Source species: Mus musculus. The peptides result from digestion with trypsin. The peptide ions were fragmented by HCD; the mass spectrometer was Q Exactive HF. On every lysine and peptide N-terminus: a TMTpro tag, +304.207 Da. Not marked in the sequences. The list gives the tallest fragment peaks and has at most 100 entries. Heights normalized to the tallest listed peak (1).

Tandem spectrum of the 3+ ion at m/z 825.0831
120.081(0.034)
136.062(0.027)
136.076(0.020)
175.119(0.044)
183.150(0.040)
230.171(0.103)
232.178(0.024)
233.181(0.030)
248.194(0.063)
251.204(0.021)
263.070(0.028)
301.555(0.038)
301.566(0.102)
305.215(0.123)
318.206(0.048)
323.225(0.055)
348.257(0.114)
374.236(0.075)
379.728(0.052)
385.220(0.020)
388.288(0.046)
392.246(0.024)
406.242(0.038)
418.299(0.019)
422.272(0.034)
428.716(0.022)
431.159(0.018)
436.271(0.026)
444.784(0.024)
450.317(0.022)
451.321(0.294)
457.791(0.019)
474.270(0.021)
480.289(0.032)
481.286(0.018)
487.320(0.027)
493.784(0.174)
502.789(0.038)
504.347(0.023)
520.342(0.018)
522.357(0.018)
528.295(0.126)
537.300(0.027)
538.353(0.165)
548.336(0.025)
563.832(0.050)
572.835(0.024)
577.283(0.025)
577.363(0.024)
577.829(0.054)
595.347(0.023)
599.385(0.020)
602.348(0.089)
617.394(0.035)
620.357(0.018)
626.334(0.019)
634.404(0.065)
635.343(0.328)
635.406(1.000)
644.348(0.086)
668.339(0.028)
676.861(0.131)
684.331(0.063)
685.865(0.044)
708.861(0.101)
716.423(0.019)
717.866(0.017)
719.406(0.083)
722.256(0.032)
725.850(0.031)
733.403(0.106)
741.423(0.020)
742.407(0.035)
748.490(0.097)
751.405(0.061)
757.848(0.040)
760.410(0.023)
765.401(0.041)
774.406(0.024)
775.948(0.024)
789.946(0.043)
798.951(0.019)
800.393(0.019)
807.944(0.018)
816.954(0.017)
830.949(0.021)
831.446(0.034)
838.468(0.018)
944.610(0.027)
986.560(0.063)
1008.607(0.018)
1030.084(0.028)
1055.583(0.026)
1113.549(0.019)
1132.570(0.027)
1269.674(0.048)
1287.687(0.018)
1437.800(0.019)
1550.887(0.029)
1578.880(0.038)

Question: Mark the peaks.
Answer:
DM[+15.9949] internal	263.070
whole tag	305.215
y3²⁺	318.206
b4-H3PO4²⁺	379.728
LDR internal	385.220
b4²⁺	428.716
b5-H3PO4²⁺	436.271
y1	451.321
b2-H3PO4	487.320
b6-H3PO4²⁺	493.784
y2-H2O	520.342
y2	538.353
b7-H3PO4²⁺	577.283
b3-H3PO4	602.348
y3-H2O	617.394
y3	635.406
b9-H3PO4²⁺	684.331
y4	748.490
b10-H3PO4²⁺	757.848
y12-H3PO4²⁺	838.468
y6-CH4SO	944.610
b6-H3PO4	986.560
y6	1008.607

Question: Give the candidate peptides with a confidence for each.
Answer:
1. S[+79.9663]LDRLDS[+79.9663]VDM[+15.9949]LLPSK (99%)